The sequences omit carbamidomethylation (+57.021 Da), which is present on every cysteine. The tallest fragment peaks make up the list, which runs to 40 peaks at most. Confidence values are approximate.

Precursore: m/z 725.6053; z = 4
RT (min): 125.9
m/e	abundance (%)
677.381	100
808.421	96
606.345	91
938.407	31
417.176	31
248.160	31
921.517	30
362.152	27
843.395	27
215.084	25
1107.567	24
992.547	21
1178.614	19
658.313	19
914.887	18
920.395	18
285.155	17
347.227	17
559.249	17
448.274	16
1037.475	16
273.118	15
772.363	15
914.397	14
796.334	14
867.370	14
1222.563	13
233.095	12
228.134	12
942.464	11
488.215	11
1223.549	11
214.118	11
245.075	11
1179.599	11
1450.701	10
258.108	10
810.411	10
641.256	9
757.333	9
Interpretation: MTFPGFDAAVNAVQSGQADALMAGTTVTK (99%)
Monoisotopic mass: 2898.3892 Da | Precursor error: +1.0 ppm | Cleavages seen: 17 of 28 | From protein: ABC transporter substrate-binding protein/permease (IGS65_004085, A0AAX1K5A2) | Measured neutral mass: 2898.392 Da
Explained peaks: internal-VN = 214.118, b2-18 = 215.084, internal-VQ = 228.134, b2 = 233.095, y2 = 248.160, internal-DAA = 258.108, internal-QSG = 273.118, internal-AVN = 285.155, y3 = 347.227, b3-18 = 362.152, internal-PGFD = 417.176, y4 = 448.274, internal-PGFDA = 488.215, internal-PGFDAA = 559.249, y6 = 606.345, y7 = 677.381, b7 = 796.334, y8 = 808.421, b8 = 867.370, b9-18 = 920.395, y9 = 921.517, b9 = 938.407, y10 = 992.547, b10 = 1037.475, y11 = 1107.567, y12 = 1178.614, b12 = 1222.563, y15 = 1450.701

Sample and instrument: Sample from Streptococcus mutans serotype C. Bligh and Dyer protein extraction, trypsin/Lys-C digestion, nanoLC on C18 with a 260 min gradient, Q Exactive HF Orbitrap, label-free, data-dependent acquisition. Proteins were proteolysed with trypsin. Mass spectrometer: Q Exactive HF.